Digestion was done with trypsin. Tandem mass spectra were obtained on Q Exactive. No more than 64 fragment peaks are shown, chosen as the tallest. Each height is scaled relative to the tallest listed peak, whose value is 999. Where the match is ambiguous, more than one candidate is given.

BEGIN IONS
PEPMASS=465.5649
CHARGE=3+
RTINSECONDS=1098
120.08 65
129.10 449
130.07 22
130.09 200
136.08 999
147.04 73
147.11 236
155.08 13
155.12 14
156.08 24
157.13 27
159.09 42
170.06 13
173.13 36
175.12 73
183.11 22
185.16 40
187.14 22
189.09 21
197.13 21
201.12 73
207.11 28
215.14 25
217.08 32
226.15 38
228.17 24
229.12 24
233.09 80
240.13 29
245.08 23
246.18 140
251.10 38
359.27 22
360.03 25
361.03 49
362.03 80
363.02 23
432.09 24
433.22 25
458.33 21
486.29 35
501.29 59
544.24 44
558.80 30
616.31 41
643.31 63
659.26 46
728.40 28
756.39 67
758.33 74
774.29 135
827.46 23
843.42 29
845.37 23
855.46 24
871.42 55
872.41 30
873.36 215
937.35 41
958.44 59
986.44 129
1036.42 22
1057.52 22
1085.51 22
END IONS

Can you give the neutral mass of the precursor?
That works out to 1393.673 Da: (m/z − 1.00728) × 3.

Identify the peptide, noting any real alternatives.
YDDEREEVIVK
Probability: 0.99
Other candidates: nothing close

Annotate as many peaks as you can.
{"129.10": "y1-H2O", "130.09": "y1-NH3", "136.08": "imm(Y)", "147.11": "y1", "201.12": "internal-EV-CO", "217.08": "internal-DE-CO", "228.17": "y2-H2O", "229.12": "internal-EV", "245.08": "internal-DE", "246.18": "y2", "251.10": "a2", "359.27": "y3", "458.33": "y4", "501.29": "y8 2+", "544.24": "internal-EREE", "558.80": "y9 2+", "616.31": "y10 2+", "937.35": "b7", "1036.42": "b8"}